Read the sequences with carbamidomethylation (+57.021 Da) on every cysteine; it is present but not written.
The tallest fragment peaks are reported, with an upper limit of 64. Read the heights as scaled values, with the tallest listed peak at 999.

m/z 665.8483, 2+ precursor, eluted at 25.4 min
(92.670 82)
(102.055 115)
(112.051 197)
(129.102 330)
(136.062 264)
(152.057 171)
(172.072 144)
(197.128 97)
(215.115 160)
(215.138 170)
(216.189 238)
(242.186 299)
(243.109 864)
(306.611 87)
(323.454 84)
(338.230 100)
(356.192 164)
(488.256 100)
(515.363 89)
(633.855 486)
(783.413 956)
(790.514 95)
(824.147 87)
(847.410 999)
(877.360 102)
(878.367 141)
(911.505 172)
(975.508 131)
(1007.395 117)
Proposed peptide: NGALKPATGQAM[Oxidation]R
Estimated probability: 90%
Chemical formula: C54H95N19O18S | Error: -0.2 ppm | Explained intensity: 52% | Cleavages seen: 4 of 12 | Protein match: Peptidyl-dipeptidase Dcp (dcp, D8DSV3) | Residues: 637-649 | Taxon: Segatella baroniae | Residues the ladder does not order: N1-G2, P6-R13
Fragment assignments:
| m/z | ion |
|---|---|
| 172.07 | b_2 |
| 215.12 | a_3 |
| 243.11 | b_3 |
| 356.19 | b_4 |
| 488.26 | y_9^2+ |
| 783.41 | y_8-64 |
| 847.41 | y_8 |
| 911.51 | y_9-64 |
| 975.51 | y_9 |

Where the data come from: Origin (species): Segatella baroniae B14. Sample details: strain: B14; material: cells; medium: M2-B. The proteins were cleaved with trypsin. MS instrument: Q Exactive HF | fragmentation: HCD.